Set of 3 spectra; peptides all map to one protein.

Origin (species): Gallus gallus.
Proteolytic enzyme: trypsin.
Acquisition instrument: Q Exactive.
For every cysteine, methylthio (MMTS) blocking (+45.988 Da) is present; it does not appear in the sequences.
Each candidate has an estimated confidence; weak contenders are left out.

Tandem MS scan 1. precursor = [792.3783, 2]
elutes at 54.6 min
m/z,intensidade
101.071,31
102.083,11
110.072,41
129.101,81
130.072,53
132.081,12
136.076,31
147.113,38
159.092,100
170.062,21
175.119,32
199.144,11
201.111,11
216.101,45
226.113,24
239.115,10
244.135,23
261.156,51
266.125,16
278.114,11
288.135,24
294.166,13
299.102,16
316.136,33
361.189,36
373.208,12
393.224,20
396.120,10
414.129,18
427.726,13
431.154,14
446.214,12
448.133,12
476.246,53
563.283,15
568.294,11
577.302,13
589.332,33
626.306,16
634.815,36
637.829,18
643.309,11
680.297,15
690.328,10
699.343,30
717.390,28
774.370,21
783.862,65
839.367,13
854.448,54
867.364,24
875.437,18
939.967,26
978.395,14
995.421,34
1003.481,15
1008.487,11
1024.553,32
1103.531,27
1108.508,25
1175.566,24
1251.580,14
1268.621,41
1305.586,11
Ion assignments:
147.113	y1 +K
261.156	y2 +N
476.246	y4 +SQ
589.332	y5 +I
717.390	y6 +Q
854.448	y7 +H
427.726	y7^2
1024.553	y9 +GL
577.302	y10^2 +E
1268.621	y11 +D
634.815	y11^2
699.343	y12^2 +E
431.154	b3 +WED
867.364	b7
995.421	b8 +Q
1108.508	b9 +I
129.101	y1-18
568.294	y10-18^2
626.306	y11-17^2
690.328	y12-18^2
978.395	b8-17
1305.586	b11-18
288.135	a2
839.367	a7
783.862	p-17^2
266.125	int HQ
101.071	imm Q
110.072	imm H
159.092	imm W
Leading candidate: WEDEGLHQISQNK, 0.99

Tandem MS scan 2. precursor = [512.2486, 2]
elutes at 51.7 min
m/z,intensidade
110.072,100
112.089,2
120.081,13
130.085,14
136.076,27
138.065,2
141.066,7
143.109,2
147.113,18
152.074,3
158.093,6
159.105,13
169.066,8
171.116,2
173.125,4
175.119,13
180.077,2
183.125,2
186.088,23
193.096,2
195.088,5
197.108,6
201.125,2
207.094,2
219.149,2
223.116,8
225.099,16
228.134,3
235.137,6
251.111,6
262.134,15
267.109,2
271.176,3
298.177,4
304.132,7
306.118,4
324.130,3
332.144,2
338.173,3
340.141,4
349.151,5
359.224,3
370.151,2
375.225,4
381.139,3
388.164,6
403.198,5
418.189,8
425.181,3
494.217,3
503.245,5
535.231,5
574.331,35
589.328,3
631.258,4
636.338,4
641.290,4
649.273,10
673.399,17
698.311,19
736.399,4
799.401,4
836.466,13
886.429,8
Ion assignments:
147.113	y1 +K
375.225	y3 +LD
636.338	y5 +FN
799.401	y6 +Y
886.429	y7 +S
225.099	b2 +HS
388.164	b3 +Y
535.231	b4 +F
649.273	b5 +N
130.085	y1-17
370.151	b3-18
631.258	b5-18
503.245	p-18^2
228.134	int NL
425.181	int YFN
110.072	imm H
120.081	imm F
136.076	imm Y
Leading candidate: HSYFNLDK, 0.99
Probable co-eluting peptide: GEHGFIGCR, charge 2, m/z 511.22; its peaks: y1 175.119, b3 324.130, y3 381.139, y5 641.290, y6 698.311

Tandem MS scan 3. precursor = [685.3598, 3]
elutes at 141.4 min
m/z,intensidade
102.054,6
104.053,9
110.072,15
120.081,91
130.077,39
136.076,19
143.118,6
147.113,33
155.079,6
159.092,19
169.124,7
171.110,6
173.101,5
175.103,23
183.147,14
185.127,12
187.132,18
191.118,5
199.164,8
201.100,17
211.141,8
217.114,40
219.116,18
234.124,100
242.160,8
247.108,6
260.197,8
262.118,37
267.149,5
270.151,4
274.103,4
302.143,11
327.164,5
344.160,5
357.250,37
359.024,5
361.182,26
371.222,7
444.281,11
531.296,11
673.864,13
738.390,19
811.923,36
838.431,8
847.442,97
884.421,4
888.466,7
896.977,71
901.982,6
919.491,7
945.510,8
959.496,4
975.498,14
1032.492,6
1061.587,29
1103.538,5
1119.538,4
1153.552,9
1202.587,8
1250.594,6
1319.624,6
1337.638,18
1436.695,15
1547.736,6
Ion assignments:
147.113	y1 +K
260.197	y2 +L
357.250	y3 +P
444.281	y4 +S
673.864	y11^2
738.390	y12^2 +E
811.923	y13^2 +F
847.442	y14^2 +A
896.977	y15^2 +V
262.118	b2 +NF
838.431	y14-18^2
888.466	y15-17^2
344.160	b3-17
234.124	a2
102.054	imm E
120.081	imm F
Leading candidate: NFVAFEVLREEEFSPLK, 0.99

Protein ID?
UDP-N-acetylglucosamine pyrophosphorylase 1 like 1 (UAP1L1, A0A8V1AFW1).

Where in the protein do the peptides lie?
WEDEGLHQISQNK (88-100), HSYFNLDK (179-186), NFVAFEVLREEEFSPLK (390-406).

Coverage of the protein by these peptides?
A total of 38 of 501 residues (8%).